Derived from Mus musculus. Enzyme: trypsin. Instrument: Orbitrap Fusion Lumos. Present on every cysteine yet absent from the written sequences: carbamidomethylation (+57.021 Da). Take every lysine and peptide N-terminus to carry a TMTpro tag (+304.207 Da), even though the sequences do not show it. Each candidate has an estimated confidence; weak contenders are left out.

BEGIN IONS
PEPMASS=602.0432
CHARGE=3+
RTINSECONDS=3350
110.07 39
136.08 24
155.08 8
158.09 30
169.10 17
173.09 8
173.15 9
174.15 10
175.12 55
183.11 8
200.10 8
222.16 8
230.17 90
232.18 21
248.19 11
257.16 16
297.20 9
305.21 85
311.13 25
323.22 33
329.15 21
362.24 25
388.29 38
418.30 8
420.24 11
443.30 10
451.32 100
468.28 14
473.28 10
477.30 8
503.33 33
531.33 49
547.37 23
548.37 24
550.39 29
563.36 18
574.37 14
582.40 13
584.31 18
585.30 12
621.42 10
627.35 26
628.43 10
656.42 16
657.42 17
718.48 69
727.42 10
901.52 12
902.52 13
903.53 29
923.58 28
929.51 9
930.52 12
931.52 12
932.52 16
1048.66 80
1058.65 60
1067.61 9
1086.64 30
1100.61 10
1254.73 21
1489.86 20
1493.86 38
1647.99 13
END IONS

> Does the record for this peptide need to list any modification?
None to report.

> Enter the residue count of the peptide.
Residue count: 8.

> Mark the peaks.
* 451.32 = y1
* 550.39 = y2
* 621.42 = y3
* 718.48 = y4
* 1067.61 = y7
* 923.58 = b3
* 1086.64 = b4
* 1254.73 = b6
* 1058.65 = a4
* 136.08 = imm. Y
* 305.21 = cleaved tag

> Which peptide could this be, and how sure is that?
KEGYPAVK, very high, 99%

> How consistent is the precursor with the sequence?
The error is +0.1 ppm relative to the theoretical m/z of 602.0431.

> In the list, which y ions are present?
y1, y2, y3, y4 and y7.